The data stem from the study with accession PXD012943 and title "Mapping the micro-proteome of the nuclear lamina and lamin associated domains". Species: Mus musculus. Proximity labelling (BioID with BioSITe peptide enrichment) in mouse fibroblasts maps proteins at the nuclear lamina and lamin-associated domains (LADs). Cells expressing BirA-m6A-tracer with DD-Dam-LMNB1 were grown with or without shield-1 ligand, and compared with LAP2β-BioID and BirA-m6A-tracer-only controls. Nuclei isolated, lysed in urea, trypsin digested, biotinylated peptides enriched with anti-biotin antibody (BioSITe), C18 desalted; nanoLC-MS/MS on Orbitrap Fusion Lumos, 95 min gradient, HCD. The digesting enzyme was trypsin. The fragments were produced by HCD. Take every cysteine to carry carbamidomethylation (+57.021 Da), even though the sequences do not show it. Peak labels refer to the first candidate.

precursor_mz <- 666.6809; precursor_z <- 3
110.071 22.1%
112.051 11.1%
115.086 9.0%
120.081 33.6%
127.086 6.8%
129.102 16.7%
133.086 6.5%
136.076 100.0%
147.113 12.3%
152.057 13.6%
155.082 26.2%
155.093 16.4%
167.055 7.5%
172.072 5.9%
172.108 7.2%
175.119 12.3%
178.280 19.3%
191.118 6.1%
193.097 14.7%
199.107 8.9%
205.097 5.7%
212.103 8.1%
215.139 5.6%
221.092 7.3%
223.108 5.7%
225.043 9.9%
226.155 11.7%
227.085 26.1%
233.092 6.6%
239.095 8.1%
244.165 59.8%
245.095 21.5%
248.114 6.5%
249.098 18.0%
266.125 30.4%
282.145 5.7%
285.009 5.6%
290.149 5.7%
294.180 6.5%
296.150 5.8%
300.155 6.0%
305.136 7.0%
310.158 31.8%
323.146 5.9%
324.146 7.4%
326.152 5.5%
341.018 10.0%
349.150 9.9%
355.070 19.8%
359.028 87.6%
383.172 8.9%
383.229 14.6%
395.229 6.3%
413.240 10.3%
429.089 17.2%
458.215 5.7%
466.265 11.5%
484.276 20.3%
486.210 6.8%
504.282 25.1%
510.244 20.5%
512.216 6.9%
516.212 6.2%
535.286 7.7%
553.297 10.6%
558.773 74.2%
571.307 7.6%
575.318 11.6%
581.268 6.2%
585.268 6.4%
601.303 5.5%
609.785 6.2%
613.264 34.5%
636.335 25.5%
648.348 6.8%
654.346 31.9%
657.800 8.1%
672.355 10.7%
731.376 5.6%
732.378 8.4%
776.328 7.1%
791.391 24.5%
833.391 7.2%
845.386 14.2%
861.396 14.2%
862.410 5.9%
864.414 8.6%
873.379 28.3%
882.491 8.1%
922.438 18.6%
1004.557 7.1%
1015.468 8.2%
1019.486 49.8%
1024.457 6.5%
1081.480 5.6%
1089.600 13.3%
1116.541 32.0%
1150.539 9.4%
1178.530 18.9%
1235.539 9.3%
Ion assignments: 147.113 y(1) +K; 244.165 y(2) +P; 504.282 y(4) +PY; 575.318 y(5) +A; 791.391 y(7) +SE; 922.438 y(8) +M; 1019.486 y(9) +P; 510.244 y(9)²⁺; 1116.541 y(10) +P; 558.773 y(10)²⁺; 199.107 b(2) +TP; 300.155 b(3) +T; 413.240 b(4) +L; 484.276 b(5) +A; 571.307 b(6) +S; 672.355 b(7) +T; 882.491 b(9) +PI; 129.102 y(1)-H2O; 226.155 y(2)-H2O; 282.145 b(3)-H2O; 395.229 b(4)-H2O; 466.265 b(5)-H2O; 553.297 b(6)-H2O; 654.346 b(7)-H2O; 326.152 int(PPM); 383.229 int(PTLA); 516.212 int(PMSEA); 613.264 int(PPMSEA); 136.076 imm(Y)
Proposed peptides:
* TPTLASTPIPPMSEAPYPK [99%]
PTMs: none
Elemental formula: C91H144N20O28S
Calculated monoisotopic mass: 1997.0180 Da
Matched intensity: 43%
Cleavages seen: 14 of 18
Protein: Nestin (Nes, Q6P5H2)
Residues: 383-401
Taxon: Mus musculus
Precursor neutral mass: 1997.021 Da